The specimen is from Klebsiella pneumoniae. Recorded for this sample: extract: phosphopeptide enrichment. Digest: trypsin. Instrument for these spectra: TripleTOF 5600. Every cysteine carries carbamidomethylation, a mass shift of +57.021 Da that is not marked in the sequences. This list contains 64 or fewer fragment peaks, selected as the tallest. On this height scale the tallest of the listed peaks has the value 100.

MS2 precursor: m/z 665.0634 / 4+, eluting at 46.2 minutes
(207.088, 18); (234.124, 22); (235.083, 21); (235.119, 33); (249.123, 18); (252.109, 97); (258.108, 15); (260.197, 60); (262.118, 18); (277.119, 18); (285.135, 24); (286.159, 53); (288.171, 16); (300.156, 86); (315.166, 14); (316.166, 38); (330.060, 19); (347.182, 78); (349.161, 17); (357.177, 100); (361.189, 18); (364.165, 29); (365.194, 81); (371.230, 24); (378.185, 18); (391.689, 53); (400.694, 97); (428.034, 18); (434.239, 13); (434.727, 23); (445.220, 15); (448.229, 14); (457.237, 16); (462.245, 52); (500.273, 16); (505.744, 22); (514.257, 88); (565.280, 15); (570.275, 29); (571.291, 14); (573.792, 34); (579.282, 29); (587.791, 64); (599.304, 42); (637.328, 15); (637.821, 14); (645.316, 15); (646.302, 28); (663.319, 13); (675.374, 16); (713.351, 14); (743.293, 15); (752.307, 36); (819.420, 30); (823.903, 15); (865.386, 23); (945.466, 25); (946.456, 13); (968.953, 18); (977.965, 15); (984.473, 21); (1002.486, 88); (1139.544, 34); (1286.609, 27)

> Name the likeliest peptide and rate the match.
1) HNLPHNSLNFVFHGGS(ph)GSSAQEIK, probability 0.90
2) HNLPHNSLNFVFHGGSGS(ph)SAQEIK, probability 0.05

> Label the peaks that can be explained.
260.197: y_2 | 675.374: y_6 | 819.420: y_8 | 252.109: b_2 | 365.194: b_3 | 462.245: b_4 | 599.304: b_5 | 300.156: b_5^2+ | 713.351: b_6 | 357.177: b_6^2+ | 400.694: b_7^2+ | 457.237: b_8^2+ | 514.257: b_9^2+ | 587.791: b_10^2+ | 637.328: b_11^2+ | 371.230: y_3-H2O | 500.273: y_4-NH3 | 286.159: y_5-NH3^2+ | 945.466: y_10-H3PO4 | 1002.486: y_11-H3PO4 | 1139.544: y_12-H3PO4 | 570.275: y_12-H3PO4^2+ | 1286.609: y_13-H3PO4 | 823.903: y_16-H3PO4^2+ | 235.083: b_2-NH3 | 347.182: b_3-H2O | 445.220: b_4-NH3 | 391.689: b_7-H2O^2+ | 448.229: b_8-H2O^2+ | 505.744: b_9-NH3^2+ | 579.282: b_10-NH3^2+ | 234.124: NF-CO internal | 235.119: PH internal | 258.108: QE internal | 262.118: NF internal | 285.135: FH internal | 315.166: NSL internal | 349.161: PHN internal | 361.189: NFV internal | 663.319: PHNSLN internal

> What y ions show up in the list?
y2, y6 and y8.